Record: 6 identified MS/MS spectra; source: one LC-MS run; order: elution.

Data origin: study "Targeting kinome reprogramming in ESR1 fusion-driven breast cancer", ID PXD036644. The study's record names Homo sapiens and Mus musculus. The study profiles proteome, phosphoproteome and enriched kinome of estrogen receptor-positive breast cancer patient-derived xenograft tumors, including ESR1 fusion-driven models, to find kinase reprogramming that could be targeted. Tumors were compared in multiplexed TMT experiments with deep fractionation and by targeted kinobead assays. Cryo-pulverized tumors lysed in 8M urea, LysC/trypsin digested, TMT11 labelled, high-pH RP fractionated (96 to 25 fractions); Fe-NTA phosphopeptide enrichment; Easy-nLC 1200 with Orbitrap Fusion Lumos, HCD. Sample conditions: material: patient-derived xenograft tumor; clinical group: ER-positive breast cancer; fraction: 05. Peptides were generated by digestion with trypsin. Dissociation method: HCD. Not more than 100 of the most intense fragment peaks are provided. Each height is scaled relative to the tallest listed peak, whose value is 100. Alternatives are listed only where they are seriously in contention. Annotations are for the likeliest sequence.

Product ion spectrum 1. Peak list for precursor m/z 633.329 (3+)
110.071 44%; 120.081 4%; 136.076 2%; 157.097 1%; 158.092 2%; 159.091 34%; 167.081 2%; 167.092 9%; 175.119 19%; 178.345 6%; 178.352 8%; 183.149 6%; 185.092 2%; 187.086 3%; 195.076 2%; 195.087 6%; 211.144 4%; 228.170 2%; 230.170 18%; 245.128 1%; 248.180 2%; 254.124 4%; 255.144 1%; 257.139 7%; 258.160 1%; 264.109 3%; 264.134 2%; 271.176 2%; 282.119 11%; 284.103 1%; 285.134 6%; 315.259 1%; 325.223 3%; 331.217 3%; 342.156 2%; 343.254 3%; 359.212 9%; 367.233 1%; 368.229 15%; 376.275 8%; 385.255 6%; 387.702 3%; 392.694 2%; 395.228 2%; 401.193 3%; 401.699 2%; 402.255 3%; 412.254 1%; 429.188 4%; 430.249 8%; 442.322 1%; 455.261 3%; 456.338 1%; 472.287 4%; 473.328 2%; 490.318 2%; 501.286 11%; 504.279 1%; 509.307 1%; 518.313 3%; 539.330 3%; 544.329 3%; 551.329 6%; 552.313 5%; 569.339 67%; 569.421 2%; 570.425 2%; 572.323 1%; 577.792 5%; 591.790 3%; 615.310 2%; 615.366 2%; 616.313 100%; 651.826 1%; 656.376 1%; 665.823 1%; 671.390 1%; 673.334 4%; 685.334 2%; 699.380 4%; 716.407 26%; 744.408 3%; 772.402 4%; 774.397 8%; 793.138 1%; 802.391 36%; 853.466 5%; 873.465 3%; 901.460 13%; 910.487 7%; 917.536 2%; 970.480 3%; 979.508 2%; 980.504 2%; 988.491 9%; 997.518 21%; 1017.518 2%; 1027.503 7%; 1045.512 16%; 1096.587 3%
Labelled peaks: y1+ at 175.119, y3+ at 385.255, y4+ at 472.287, y5+ at 569.339, y6+ at 716.407, y7+ at 853.466, y8+ at 910.487, y9+ at 997.518, y10+ at 1096.587, b1+ at 359.212, b2+ at 430.249, b3+ at 501.286, b4+ at 616.313, b5+ at 802.391, b6+ at 901.460, b7+ at 988.491, b8+ at 1045.512, b9++ at 591.790, y1-NH3+ at 158.092, y2-NH3+ at 271.176, y3-NH3+ at 368.229, y4-NH3+ at 455.261, y5-H2O+ at 551.329, y5-NH3+ at 552.313, y6-NH3+ at 699.380, y9-H2O+ at 979.508, b7-H2O+ at 970.480, b8-H2O+ at 1027.503, a1+ at 331.217, a2+ at 402.255, a5+ at 774.397, a6+ at 873.465, a8+ at 1017.518, internal-PS-CO at 157.097, internal-PS-H2O at 167.081, internal-GH-CO at 167.092, internal-PI-CO at 183.149, internal-PS at 185.092, internal-GH at 195.087, internal-PI at 211.144, internal-FP at 245.128, internal-HF-CO at 257.139, internal-SGH-H2O at 264.109, internal-SGH at 282.119, internal-HF at 285.134, internal-GHF at 342.156, internal-PSPI at 395.228, internal-SGHF at 429.188, Imm-H at 110.071, Imm-F at 120.081, Imm-W at 159.091, tag ion at 230.170, y9-H2O+ iso1 at 980.504
Putative peptide: [TMT6plex]-EAADWVSGHFPSPIR
Probability: 0.99

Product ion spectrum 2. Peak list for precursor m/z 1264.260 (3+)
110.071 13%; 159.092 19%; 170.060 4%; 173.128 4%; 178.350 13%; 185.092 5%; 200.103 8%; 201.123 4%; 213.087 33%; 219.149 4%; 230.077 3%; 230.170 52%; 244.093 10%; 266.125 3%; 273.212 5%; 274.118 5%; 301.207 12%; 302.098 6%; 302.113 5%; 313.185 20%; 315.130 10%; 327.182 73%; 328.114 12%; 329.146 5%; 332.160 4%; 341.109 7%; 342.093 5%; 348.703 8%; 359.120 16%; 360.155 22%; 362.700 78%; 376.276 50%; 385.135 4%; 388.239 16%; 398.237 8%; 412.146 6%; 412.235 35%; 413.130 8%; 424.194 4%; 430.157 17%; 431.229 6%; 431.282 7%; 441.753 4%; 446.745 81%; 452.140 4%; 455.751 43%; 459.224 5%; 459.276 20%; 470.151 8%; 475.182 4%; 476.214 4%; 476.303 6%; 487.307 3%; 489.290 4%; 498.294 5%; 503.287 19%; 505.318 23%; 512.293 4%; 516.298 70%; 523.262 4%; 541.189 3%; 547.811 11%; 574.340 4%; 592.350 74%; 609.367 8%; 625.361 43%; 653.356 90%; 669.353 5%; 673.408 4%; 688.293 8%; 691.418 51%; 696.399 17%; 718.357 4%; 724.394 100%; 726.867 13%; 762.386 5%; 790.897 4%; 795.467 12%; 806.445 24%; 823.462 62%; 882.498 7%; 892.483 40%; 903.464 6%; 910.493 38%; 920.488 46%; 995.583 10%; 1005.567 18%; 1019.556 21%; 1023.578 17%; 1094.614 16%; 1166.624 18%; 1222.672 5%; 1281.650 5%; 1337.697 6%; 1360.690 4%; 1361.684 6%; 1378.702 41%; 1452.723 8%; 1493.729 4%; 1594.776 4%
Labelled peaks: y1+ at 376.276, y2+ at 505.318, y3+ at 592.350, y4+ at 691.418, y5+ at 806.445, y6+ at 920.488, y7+ at 1019.556, y8+ at 1166.624, y9+ at 1281.650, y10+ at 1378.702, y11+ at 1493.729, y12+ at 1594.776, b1+ at 301.207, b2+ at 388.239, b3+ at 459.276, b4+ at 516.298, b5+ at 653.356, b5++ at 327.182, b6+ at 724.394, b6++ at 362.700, b7+ at 823.462, b7++ at 412.235, b8+ at 910.493, b8++ at 455.751, b9+ at 1023.578, b9++ at 512.293, b10+ at 1094.614, b10++ at 547.811, b11+ at 1222.672, b12+ at 1337.697, b12++ at 669.353, b13+ at 1452.723, b13++ at 726.867, b14++ at 762.386, b15++ at 790.897, y2-H2O+ at 487.307, y3-H2O+ at 574.340, y4-H2O+ at 673.408, y6-NH3+ at 903.464, y10-H2O+ at 1360.690, y10-NH3+ at 1361.684, b8-H2O+ at 892.483, b8-H2O++ at 446.745, b9-H2O+ at 1005.567, b9-H2O++ at 503.287, b13-NH3++ at 718.357, a1+ at 273.212, a3+ at 431.282, a5+ at 625.361, a6+ at 696.399, a7+ at 795.467, a8+ at 882.498, a9+ at 995.583, internal-SI-CO at 173.128, internal-DP-CO at 185.092, internal-AQ at 200.103, internal-SI at 201.123, internal-DP at 213.087, internal-ND at 230.077, internal-QD at 244.093, internal-AGH at 266.125, internal-DW-CO at 274.118, internal-DDA at 302.098, internal-DW at 302.113, internal-IAQ at 313.185, internal-AQD at 315.130, internal-DPD at 328.114, internal-VND at 329.146, internal-QDD at 359.120, internal-PDF at 360.155, internal-AQDD at 430.157, internal-PDFV at 459.224, internal-DPDF at 475.182, internal-DFVN at 476.214, internal-PDFVND at 688.293, Imm-H at 110.071, Imm-W at 159.092, tag ion at 230.170
Putative peptide: [TMT6plex]-ASAGHAVSIAQDDAGADDWETDPDFVNDVSEK[TMT6plex]
Probability: 0.99

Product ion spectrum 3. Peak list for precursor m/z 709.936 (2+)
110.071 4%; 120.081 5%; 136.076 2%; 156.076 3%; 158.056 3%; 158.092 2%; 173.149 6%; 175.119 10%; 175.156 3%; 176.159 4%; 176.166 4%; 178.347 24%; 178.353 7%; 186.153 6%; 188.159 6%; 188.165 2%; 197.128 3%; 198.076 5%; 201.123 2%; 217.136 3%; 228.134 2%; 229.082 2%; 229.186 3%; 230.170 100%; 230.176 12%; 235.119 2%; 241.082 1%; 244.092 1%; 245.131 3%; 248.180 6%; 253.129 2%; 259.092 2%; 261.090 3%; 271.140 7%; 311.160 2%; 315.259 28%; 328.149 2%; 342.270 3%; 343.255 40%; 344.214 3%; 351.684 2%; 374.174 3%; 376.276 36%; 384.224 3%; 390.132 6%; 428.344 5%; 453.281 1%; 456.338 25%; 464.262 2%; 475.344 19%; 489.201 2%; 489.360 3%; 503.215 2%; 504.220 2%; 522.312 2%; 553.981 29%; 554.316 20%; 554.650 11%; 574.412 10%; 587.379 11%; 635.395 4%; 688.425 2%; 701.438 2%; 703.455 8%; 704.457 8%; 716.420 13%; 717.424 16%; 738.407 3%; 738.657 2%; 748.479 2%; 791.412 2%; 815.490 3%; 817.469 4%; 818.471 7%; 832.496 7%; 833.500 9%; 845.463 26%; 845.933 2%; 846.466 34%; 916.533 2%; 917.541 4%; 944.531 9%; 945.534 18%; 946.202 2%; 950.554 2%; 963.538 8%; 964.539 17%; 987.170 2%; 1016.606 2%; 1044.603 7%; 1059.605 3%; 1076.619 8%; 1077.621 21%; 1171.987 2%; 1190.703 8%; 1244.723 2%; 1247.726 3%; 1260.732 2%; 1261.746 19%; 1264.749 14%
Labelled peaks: y1+ at 376.276, y2+ at 475.344, y3+ at 574.412, y4+ at 703.455, y5+ at 832.496, y6+ at 963.538, y7+ at 1076.619, b1+ at 343.255, b2+ at 456.338, b3+ at 587.379, b4+ at 716.420, b5+ at 845.463, b6+ at 944.531, y6-H2O+ at 945.534, a1+ at 315.259, a2+ at 428.344, a4+ at 688.425, a5+ at 817.469, a6+ at 916.533, internal-IME at 374.174, internal-MEE at 390.132, internal-MEEV at 489.201, internal-IMEE at 503.215, tag ion at 230.170
Putative peptide: [TMT6plex]-IIMEEVVK[TMT6plex]
Probability: 0.99

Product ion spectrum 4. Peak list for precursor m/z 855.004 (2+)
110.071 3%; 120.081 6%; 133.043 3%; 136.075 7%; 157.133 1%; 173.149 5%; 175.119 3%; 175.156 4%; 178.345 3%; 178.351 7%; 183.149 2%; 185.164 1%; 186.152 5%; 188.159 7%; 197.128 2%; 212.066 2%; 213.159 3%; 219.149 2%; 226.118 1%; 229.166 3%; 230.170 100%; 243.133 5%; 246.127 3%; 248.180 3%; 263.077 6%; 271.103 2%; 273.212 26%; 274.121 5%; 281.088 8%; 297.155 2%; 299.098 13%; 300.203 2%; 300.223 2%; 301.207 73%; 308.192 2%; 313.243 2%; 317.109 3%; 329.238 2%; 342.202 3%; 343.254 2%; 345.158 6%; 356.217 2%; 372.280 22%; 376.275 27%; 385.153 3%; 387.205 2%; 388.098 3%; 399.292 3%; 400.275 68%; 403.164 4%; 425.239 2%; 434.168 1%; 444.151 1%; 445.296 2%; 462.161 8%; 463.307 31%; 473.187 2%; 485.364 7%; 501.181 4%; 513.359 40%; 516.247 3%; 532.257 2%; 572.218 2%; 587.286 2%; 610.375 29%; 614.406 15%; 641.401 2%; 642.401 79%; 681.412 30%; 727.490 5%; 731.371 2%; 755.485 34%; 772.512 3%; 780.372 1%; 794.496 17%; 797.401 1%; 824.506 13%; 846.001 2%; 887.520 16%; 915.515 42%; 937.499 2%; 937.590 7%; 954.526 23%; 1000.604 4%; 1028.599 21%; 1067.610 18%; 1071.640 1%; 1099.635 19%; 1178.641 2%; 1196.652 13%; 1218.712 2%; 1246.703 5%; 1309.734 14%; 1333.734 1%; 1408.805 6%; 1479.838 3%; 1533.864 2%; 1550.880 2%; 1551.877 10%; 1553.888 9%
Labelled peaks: y1+ at 376.275, y2+ at 463.307, y3+ at 610.375, y4+ at 681.412, y5+ at 794.496, y6+ at 954.526, y7+ at 1067.610, y8+ at 1196.652, y9+ at 1309.734, y10+ at 1408.805, b1+ at 301.207, b2+ at 400.275, b3+ at 513.359, b4+ at 642.401, b5+ at 755.485, b6+ at 915.515, b7+ at 1028.599, b8+ at 1099.635, b9+ at 1246.703, b10+ at 1333.734, y2-H2O+ at 445.296, y6-NH3+ at 937.499, y8-H2O+ at 1178.641, a1+ at 273.212, a2+ at 372.280, a3+ at 485.364, a4+ at 614.406, a5+ at 727.490, a6+ at 887.520, a7+ at 1000.604, a8+ at 1071.640, a9+ at 1218.712, parent-H2O++ at 846.001, internal-VL-CO at 185.164, internal-VL at 213.159, internal-LE at 243.133, internal-LC[Carbamidomethyl]-CO at 246.127, internal-LC[Carbamidomethyl] at 274.121, internal-VLE at 342.202, internal-C[Carbamidomethyl]LA at 345.158, internal-LEL at 356.217, internal-ELC[Carbamidomethyl]-H2O at 385.153, internal-LC[Carbamidomethyl]L at 387.205, internal-ELC[Carbamidomethyl] at 403.164, internal-LELC[Carbamidomethyl] at 516.247, Imm-F at 120.081, Imm-C(cam) at 133.043, tag ion at 230.170
Putative peptide: [TMT6plex]-AVLELC[Carbamidomethyl]LAFSK[TMT6plex]
Probability: 0.99

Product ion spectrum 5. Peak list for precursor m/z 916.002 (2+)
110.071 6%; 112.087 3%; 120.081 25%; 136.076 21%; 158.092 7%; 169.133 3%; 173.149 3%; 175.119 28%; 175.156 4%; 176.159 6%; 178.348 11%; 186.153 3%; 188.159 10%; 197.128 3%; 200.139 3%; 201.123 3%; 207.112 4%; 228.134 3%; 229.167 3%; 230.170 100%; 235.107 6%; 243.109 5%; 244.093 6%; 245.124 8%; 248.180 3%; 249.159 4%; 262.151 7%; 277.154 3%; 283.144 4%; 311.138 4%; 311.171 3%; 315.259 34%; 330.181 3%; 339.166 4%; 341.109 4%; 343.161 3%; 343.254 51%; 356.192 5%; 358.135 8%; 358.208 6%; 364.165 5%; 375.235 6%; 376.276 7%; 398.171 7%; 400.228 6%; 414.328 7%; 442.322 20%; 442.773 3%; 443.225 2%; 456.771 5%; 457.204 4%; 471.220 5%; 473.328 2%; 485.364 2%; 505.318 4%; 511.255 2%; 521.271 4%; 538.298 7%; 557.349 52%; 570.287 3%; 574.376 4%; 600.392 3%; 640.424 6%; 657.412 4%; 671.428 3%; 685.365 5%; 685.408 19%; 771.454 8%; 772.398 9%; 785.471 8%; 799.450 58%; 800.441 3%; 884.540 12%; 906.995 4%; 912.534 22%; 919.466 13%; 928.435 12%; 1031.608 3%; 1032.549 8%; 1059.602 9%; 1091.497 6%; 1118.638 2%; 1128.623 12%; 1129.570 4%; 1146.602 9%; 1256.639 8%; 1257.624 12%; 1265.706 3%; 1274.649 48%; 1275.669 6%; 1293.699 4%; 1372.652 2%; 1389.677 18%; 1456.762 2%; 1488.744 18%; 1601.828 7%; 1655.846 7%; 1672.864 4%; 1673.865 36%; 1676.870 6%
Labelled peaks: y1+ at 175.119, y2+ at 262.151, y3+ at 375.235, y4+ at 538.298, y5+ at 685.365, y6+ at 772.398, y7+ at 919.466, y8+ at 1032.549, y9+ at 1146.602, y10+ at 1274.649, y11+ at 1389.677, y12+ at 1488.744, b1+ at 343.254, b2+ at 442.322, b3+ at 557.349, b4+ at 685.408, b5+ at 799.450, b6+ at 912.534, b7+ at 1059.602, b9+ at 1293.699, b10+ at 1456.762, y1-NH3+ at 158.092, y2-NH3+ at 245.124, y3-NH3+ at 358.208, y4-NH3+ at 521.271, y9-NH3+ at 1129.570, y10-H2O+ at 1256.639, y10-NH3+ at 1257.624, y11-NH3+ at 1372.652, b8-H2O+ at 1128.623, a1+ at 315.259, a2+ at 414.328, a4+ at 657.412, a5+ at 771.454, a6+ at 884.540, a7+ at 1031.608, a9+ at 1265.706, parent-H2O++ at 906.995, internal-NI-CO at 200.139, internal-LS at 201.123, internal-FS-CO at 207.112, internal-NI at 228.134, internal-FS at 235.107, internal-QN at 243.109, internal-DQ at 244.093, internal-YL-CO at 249.159, internal-YL at 277.154, internal-FY-CO at 283.144, internal-FY at 311.138, internal-VDQ at 343.161, internal-QNI at 356.192, internal-DQN at 358.135, internal-SFY at 398.171, internal-VDQN at 457.204, internal-DQNI at 471.220, internal-SFYL at 511.255, Imm-R-NH3 at 112.087, Imm-F at 120.081, Imm-Y at 136.076, tag ion at 230.170
Putative peptide: [TMT6plex]-LVDQNIFSFYLSR
Probability: 0.99

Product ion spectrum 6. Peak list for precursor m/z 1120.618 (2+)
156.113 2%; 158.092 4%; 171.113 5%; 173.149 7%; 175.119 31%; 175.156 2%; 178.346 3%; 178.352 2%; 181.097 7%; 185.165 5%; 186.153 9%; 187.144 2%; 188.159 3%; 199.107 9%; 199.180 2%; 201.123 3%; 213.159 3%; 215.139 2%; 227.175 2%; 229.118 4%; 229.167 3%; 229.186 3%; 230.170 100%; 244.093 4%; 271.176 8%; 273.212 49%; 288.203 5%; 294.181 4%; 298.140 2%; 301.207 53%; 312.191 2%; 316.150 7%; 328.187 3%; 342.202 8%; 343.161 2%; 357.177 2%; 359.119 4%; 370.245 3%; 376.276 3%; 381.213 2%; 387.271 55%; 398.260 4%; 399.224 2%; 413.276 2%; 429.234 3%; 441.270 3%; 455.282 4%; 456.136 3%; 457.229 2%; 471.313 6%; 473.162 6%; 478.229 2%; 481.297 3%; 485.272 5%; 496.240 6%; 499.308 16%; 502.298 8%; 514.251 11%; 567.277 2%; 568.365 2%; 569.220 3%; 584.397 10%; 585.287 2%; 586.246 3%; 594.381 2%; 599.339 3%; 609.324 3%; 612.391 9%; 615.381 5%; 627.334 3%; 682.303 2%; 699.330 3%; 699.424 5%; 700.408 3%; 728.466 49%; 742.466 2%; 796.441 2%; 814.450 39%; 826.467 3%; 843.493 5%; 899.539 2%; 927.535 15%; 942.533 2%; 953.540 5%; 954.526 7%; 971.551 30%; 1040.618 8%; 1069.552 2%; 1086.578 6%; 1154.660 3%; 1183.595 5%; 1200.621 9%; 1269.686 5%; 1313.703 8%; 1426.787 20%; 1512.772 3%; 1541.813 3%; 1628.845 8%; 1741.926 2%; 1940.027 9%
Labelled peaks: y1+ at 175.119, y2+ at 288.203, y3+ at 387.271, y4+ at 502.298, y5+ at 615.381, y6+ at 728.466, y7+ at 843.493, y8+ at 971.551, y9+ at 1086.578, y10+ at 1200.621, y11+ at 1313.703, y12+ at 1426.787, y13+ at 1541.813, y14+ at 1628.845, y15+ at 1741.926, y17+ at 1940.027, b1+ at 301.207, b2+ at 398.260, b3+ at 499.308, b4+ at 612.391, b5+ at 699.424, b6+ at 814.450, b7+ at 927.535, b8+ at 1040.618, b9+ at 1154.660, b10+ at 1269.686, b12+ at 1512.772, y1-NH3+ at 158.092, y2-NH3+ at 271.176, y3-NH3+ at 370.245, y4-NH3+ at 485.272, y7-NH3+ at 826.467, y8-H2O+ at 953.540, y8-NH3+ at 954.526, y9-NH3+ at 1069.552, y10-NH3+ at 1183.595, b3-H2O+ at 481.297, b4-H2O+ at 594.381, b6-H2O+ at 796.441, a1+ at 273.212, a3+ at 471.313, a4+ at 584.397, a7+ at 899.539, internal-PT-CO at 171.113, internal-PT-H2O at 181.097, internal-VI-CO at 185.165, internal-TI-CO at 187.144, internal-PT at 199.107, internal-LL-CO at 199.180, internal-IS at 201.123, internal-VI at 213.159, internal-TI at 215.139, internal-LL at 227.175, internal-DL at 229.118, internal-DQ at 244.093, internal-PTI-H2O at 294.181, internal-ISD-H2O at 298.140, internal-PTI at 312.191, internal-ISD at 316.150, internal-LDV at 328.187, internal-DLL at 342.202, internal-LND at 343.161, internal-QDL at 357.177, internal-DQD at 359.119, internal-PTIS at 399.224, internal-ISDL at 429.234, internal-LLDV at 441.270, internal-DLLD at 457.229, internal-NDQD at 473.162, internal-PTISD at 514.251, internal-PTISDL at 627.334, tag ion at 230.170
Putative peptide: [TMT6plex]-APTISDLLNDQDLLDVIR
Probability: 0.99